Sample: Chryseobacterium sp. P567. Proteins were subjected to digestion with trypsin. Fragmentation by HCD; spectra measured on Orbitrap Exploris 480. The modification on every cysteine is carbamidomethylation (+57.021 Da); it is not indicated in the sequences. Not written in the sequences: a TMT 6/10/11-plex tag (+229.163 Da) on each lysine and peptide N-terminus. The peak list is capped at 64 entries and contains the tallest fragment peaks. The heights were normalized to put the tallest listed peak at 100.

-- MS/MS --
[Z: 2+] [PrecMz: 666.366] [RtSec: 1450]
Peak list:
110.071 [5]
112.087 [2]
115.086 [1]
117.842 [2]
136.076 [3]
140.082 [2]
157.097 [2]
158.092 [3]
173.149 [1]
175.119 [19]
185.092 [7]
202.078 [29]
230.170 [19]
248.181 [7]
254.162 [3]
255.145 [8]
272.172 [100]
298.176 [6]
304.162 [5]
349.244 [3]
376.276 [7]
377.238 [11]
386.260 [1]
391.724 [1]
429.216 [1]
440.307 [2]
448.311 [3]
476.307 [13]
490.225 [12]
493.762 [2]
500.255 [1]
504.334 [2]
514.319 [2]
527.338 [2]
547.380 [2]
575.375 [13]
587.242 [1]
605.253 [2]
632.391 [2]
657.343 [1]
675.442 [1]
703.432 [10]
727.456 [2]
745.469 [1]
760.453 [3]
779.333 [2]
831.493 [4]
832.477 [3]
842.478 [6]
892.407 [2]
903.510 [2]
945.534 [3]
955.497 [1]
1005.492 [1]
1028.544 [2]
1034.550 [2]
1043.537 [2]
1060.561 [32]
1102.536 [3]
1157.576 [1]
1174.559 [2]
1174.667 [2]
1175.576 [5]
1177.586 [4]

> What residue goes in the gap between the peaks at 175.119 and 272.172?
A difference of 97.053 is observed; it matches proline (P), residue mass 97.053.

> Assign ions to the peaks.
175.12  y1 +R
272.17  y2 +P
955.50  y9
377.24  b1 +F
476.31  b2 +V
575.38  b3 +V
703.43  b4 +Q
760.45  b5 +G
831.49  b6 +A
945.53  b7 +N
1060.56  b8 +D
158.09  y1-NH3
254.16  y2-H2O
255.15  y2-NH3
1043.54  b8-NH3
349.24  a1
448.31  a2
547.38  a3
675.44  a4
112.09  imm. R-NH3
230.17  whole tag

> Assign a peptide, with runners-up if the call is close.
FVVQGANDPR
Certainty: almost certain, 99%
Next best: nothing close